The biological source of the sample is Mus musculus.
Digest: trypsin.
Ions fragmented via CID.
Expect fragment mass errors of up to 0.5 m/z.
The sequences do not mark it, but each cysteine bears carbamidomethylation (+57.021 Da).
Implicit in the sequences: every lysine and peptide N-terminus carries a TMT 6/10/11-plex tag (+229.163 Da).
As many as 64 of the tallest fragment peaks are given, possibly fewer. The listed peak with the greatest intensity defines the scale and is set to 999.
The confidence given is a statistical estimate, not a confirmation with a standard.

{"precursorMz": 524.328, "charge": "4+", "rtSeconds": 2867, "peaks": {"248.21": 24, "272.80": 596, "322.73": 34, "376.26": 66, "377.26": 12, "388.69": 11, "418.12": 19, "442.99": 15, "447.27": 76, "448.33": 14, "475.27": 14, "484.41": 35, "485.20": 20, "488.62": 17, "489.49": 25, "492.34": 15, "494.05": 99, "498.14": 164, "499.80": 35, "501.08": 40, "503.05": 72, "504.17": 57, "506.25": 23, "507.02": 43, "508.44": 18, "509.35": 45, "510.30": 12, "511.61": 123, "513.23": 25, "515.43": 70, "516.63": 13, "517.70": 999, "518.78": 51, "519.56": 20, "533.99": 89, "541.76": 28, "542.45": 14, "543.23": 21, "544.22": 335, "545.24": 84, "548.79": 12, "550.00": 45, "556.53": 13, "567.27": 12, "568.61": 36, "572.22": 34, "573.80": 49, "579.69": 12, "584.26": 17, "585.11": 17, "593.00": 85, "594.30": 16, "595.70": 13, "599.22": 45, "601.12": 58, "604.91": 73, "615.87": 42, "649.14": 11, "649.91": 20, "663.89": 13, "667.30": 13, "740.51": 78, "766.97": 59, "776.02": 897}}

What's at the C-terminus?
Lysine (K)

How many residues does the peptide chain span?
It has 15 residues.

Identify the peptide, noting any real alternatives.
KGPLIVSGPDGAPAK (99%)

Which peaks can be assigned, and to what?
y3^2 (272.80) | y1 (376.26) | y1 M+1 (377.26) | y2 (447.27) | y2 M+1 (448.33) | b6^2 (533.99) | y3 (544.22) | y3 M+1 (545.24) | b11^2 (740.51) | b12^2 (776.02)